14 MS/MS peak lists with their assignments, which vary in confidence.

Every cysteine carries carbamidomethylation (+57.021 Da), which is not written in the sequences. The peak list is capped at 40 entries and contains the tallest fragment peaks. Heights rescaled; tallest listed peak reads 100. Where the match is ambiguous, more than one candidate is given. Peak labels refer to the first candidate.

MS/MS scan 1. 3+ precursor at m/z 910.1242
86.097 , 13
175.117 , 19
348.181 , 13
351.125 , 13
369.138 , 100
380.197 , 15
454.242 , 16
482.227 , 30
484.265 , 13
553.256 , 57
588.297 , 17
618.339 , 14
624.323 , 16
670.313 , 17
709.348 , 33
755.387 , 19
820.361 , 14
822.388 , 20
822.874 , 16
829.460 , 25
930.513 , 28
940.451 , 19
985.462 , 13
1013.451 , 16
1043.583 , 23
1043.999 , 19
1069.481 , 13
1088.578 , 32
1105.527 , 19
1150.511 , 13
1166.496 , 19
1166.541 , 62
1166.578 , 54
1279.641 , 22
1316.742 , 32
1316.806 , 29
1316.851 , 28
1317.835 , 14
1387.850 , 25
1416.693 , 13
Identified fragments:
y1+ +R 175.12
y6+ 755.39
y8+ +AN 940.45
y9+ +E 1069.48
y10+ +P 1166.54
y11+ +L 1279.64
y12+ +H 1416.69
y19++ 1088.58
b3+ +[-17.0265]-QEQ 369.14
b4+ +L 482.23
b5+ +A 553.26
b3-H2O+ 351.13
b11-NH3+ 1166.58
imm. L/I 86.10
Candidates:
  [-17.0265]-QEQLAAIYAVLEHLPEANHNSLER 90%
Intensity explained: 48%; Species: Homo sapiens

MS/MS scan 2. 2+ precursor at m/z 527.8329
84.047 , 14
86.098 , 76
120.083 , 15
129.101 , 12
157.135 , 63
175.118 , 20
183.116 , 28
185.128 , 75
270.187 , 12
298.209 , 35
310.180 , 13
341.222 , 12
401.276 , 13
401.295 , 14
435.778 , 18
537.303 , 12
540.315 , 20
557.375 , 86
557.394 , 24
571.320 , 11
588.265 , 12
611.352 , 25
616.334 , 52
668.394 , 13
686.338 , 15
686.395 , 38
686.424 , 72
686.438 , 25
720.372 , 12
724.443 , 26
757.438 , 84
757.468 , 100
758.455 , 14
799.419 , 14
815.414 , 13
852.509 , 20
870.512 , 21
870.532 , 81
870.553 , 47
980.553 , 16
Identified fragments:
y1+ +R 175.12
y5+ 557.38
y6+ +E 686.42
y7+ +A 757.47
y8+ +L 870.53
y8++ 435.78
b2+ +AL 185.13
b3+ +L 298.21
b6-H2O+ 537.30
a2+ 157.14
imm. L/I 86.10
Candidates:
  ALLAEGVILR 99%
Intensity explained: 50%; Species: Homo sapiens

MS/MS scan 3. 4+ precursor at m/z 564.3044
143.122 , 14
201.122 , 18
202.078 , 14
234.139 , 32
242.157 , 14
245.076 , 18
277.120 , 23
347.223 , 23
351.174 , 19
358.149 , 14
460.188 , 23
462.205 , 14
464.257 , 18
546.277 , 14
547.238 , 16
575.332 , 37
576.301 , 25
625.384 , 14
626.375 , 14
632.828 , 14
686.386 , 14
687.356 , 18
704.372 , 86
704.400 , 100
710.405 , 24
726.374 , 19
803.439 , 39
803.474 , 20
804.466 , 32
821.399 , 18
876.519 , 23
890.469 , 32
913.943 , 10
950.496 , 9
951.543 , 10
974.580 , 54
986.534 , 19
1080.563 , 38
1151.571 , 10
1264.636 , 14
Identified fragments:
y2+ +SK 234.14
y3+ +L 347.22
y5+ +DI 575.33
y6+ +E 704.37
y7+ +V 803.44
y8+ +S 890.47
b13++ 726.37
internal NVH 351.17
internal NVHL 464.26
Candidates:
  GLLQNVHLVFENSVEDILSK 90%
Intensity explained: 32%; Species: Homo sapiens

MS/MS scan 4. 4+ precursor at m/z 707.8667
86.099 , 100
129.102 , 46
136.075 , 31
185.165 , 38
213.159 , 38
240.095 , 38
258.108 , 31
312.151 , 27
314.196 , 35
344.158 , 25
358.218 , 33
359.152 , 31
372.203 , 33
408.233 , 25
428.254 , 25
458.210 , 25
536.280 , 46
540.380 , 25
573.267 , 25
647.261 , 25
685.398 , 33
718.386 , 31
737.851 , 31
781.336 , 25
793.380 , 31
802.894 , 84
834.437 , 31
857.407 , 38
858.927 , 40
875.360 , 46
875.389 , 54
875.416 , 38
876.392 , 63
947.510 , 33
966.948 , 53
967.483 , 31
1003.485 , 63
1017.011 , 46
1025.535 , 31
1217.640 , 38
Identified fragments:
y7+ 875.39
y8+ +K 1003.49
y10+ +TI 1217.64
y12++ +QE 737.85
y14++ +IE 858.93
y16++ +DT 966.95
b2+ +LV 213.16
b5+ +TLL 540.38
y1-H2O+ 129.10
y13-H2O++ 793.38
a2+ 185.17
imm. L/I 86.10
Candidates:
  LVTLLQEVDTIEQETIKPLDDCQK 90%
Intensity explained: 36%; Species: Homo sapiens

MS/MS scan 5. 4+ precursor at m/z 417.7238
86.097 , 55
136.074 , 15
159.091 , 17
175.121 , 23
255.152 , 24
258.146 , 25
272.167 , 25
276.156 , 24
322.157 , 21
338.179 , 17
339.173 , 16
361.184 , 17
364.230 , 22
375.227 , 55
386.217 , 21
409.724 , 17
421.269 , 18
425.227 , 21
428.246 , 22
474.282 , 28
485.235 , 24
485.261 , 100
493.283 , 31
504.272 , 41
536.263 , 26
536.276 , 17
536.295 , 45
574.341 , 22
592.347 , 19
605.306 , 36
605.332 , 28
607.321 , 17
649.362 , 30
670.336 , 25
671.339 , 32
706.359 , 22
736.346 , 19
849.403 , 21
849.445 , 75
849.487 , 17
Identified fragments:
y2+ +EK 276.16
y3+ +V 375.23
y4+ +E 504.27
y5+ +T 605.31
y6+ +T 706.36
y12++++ 361.18
b3+ +LLH 364.23
b4+ +E 493.28
b5+ +V 592.35
b7+ +QE 849.45
b7++ 425.23
y2-H2O+ 258.15
b5-H2O+ 574.34
imm. L/I 86.10
Candidates:
  LLHEVQELTTEVEK 99%
Intensity explained: 41%; Species: Homo sapiens

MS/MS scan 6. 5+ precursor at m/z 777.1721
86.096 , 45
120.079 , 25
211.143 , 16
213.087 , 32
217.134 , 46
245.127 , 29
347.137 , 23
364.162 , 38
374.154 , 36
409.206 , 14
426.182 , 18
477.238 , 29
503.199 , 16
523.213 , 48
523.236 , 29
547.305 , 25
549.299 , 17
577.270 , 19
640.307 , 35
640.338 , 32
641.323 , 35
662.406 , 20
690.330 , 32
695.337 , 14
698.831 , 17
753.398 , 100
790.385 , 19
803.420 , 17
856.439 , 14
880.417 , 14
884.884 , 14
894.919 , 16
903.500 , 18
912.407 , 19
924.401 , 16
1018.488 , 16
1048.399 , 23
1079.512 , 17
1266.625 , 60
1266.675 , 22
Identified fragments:
y3+ +CGK 364.16
y5+ +YL 640.31
y6+ +I 753.40
y11+ 1266.63
y15++ 894.92
b3+ +NMQ 374.15
b4+ +E 503.20
b16++ 884.88
y3-NH3+ 347.14
b8-NH3+ 880.42
internal PFYD 523.21
imm. L/I 86.10
imm. F 120.08
Candidates:
  NMQEPIALHEMDTSNGVLLPFYDPDTSIIYLCGK 60%

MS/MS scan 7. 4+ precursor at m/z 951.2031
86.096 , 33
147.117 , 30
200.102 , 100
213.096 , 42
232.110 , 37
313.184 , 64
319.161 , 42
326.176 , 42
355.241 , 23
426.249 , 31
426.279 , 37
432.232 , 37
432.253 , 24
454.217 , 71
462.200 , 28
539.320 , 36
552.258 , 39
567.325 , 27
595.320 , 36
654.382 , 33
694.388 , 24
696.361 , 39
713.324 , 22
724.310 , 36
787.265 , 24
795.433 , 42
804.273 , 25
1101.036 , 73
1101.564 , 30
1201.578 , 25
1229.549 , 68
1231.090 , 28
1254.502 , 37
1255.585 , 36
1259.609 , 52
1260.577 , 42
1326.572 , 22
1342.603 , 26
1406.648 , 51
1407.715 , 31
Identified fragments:
y3+ +GDK 319.16
y4+ +L 432.25
y5+ +Y 595.32
y6+ +V 694.39
y11+ 1259.61
y12+ +F 1406.65
y19++ 1101.04
y31+++ 1201.58
b2+ +AQ 200.10
b3+ +I 313.18
b4+ +L 426.28
b6+ +LD 654.38
b11+ 1229.55
internal FGEQ 462.20
internal PDLQLE 696.36
imm. L/I 86.10
Candidates:
  AQILLDCGEDNICVPDLQLEVFGEQNHVYLGDK 90%
Intensity explained: 47%; Species: Homo sapiens

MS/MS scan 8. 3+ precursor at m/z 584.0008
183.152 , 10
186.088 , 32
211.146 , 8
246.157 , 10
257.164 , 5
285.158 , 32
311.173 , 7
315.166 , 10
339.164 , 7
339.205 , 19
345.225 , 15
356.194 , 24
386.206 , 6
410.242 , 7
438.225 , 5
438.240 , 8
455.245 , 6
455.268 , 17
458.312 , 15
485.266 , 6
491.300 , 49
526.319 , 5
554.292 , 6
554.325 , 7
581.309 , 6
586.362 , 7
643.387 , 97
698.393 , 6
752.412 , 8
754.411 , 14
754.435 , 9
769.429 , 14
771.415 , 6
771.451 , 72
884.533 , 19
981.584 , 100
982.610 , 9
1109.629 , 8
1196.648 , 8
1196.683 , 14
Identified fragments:
y2+ +AR 246.16
y3+ +V 345.23
y4+ +L 458.31
y5+ +Q 586.36
y6+ +G 643.39
y7+ +Q 771.45
y8+ +L 884.53
y9+ +P 981.58
y9++ 491.30
y11+ +GA 1109.63
y12+ +S 1196.68
b2+ +AN 186.09
b3+ +V 285.16
b4+ +A 356.19
b5+ +V 455.27
b6+ +V 554.33
b8+ +SG 698.39
b9+ +A 769.43
y7-NH3+ 754.41
b4-NH3+ 339.16
b5-NH3+ 438.24
b9-NH3+ 752.41
a3+ 257.16
internal PL-CO 183.15
internal PL 211.15
internal VSGA 315.17
internal PLQ 339.21
internal APLQ 410.24
Candidates:
  ANVAVVSGAPLQGQLVAR 90%
Intensity explained: 89%

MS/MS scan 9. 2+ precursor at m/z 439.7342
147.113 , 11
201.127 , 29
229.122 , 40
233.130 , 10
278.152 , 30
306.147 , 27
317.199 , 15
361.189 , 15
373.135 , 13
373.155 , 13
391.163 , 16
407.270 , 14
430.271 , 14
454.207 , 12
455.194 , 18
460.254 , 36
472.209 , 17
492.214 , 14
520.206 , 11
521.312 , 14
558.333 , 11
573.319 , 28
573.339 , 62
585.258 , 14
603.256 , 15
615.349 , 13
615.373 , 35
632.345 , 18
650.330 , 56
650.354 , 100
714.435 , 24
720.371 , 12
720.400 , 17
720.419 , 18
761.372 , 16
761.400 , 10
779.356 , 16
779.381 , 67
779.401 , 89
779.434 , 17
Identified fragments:
y1+ +K 147.11
y3+ +FL 407.27
y4+ +N 521.31
y5+ +E 650.35
y6+ +E 779.40
b2+ +VE 229.12
b4+ +EN 472.21
y5-H2O+ 632.35
y6-H2O+ 761.40
a2+ 201.13
internal ENF-H2O 373.16
internal ENF 391.16
internal EENF 520.21
Candidates:
  VEENFLK 98%
Intensity explained: 38%; Species: Homo sapiens

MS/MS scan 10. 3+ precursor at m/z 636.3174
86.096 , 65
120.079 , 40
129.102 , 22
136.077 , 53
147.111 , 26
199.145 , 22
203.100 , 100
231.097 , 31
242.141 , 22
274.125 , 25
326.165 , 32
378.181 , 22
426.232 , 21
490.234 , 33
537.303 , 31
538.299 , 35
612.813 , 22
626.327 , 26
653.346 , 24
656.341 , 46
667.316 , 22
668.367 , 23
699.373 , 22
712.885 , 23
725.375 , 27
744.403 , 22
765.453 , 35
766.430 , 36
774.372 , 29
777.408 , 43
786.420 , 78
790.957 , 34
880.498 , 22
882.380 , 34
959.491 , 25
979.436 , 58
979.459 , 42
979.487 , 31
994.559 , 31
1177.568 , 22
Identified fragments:
y1+ +K 147.11
y7+ 882.38
y8+ +P 979.44
y8++ 490.23
b2+ +VV 199.15
b7+ 765.45
y1-H2O+ 129.10
imm. L/I 86.10
imm. F 120.08
imm. Y 136.08
Candidates:
  VVIQPDIYPGNCWAFK 90%
Intensity explained: 29%; Species: Homo sapiens

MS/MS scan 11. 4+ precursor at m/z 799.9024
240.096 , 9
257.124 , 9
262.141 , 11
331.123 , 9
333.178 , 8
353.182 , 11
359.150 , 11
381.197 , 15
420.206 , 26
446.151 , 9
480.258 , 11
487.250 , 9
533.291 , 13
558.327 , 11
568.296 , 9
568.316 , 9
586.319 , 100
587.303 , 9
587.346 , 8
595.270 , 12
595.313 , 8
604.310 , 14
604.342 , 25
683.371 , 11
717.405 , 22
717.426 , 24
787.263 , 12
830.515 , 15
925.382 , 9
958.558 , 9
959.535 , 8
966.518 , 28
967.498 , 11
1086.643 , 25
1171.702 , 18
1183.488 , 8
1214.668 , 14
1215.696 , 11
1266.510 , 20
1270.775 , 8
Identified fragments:
y2+ +DK 262.14
y3+ +A 333.18
y4+ +S 420.21
y5+ +L 533.29
y6+ +A 604.34
y7+ +L 717.41
y8+ +I 830.52
y9+ +Q 958.56
y11+ +QQ 1214.67
b5+ 487.25
b6+ +V 586.32
b7+ +P 683.37
b9+ +PW 966.52
y6-NH3+ 587.30
b6-H2O+ 568.32
a6+ 558.33
internal QQ 257.12
internal DTN 331.12
internal DTND 446.15
internal VPPW 480.26
Candidates:
  KSEAAVPPWVDTNDEETIQQQILALSADK 90%
Intensity explained: 59%; Species: Homo sapiens

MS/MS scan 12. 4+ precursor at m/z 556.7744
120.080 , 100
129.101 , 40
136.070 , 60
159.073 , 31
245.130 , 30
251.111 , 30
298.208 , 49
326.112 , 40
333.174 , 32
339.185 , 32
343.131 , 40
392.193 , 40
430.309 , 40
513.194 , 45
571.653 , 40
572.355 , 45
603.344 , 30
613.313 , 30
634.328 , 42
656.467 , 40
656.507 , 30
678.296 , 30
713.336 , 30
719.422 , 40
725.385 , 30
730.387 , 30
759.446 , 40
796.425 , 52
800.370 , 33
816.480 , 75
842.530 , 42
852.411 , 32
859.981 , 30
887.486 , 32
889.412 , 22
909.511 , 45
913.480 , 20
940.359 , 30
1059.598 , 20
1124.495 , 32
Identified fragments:
y5+ 572.36
y6+ +F 719.42
y7+ +P 816.48
y10+ +ATA 1059.60
b8+ 800.37
imm. F 120.08
Candidates:
  NPSAMAVESFMATAPFVQIGR 90%
Intensity explained: 20%; Species: Homo sapiens

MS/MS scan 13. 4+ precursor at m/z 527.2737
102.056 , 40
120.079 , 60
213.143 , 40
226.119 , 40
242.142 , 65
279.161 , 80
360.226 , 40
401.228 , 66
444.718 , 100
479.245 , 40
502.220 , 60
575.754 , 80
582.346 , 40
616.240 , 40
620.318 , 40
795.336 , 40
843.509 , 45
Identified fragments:
y4++ 279.16
y7++ +SED 444.72
y8++ +D 502.22
y9++ +F 575.75
b3+ +FVL 360.23
b7+ 843.51
imm. E 102.06
imm. F 120.08
Candidates:
  FVLQLLELFDSEDPRER 90%
Intensity explained: 55%

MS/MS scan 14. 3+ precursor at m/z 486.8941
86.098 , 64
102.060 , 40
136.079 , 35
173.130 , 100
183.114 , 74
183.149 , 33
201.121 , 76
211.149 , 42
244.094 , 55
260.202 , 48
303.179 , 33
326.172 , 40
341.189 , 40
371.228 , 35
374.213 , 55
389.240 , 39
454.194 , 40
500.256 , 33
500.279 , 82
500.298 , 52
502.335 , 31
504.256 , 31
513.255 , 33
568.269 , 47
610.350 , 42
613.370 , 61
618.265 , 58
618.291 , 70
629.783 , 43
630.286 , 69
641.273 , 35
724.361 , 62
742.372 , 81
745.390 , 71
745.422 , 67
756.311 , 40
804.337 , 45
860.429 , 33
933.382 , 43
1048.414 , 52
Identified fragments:
y2+ +QR 303.18
y3+ +A 374.21
y5+ +DE 618.29
y7+ +GE 804.34
y8+ +E 933.38
y9+ +D 1048.41
y11++ +PL 629.78
b2+ +SI 201.12
b2-H2O+ 183.11
a2+ 173.13
internal PLD 326.17
internal PLDEGE 641.27
imm. L/I 86.10
Candidates:
  SIPLDEGEDEAQR 99%
Intensity explained: 36%; Species: Homo sapiens

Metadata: Sample species: Homo sapiens. Enzyme: trypsin. Instrument of acquisition: TripleTOF 5600.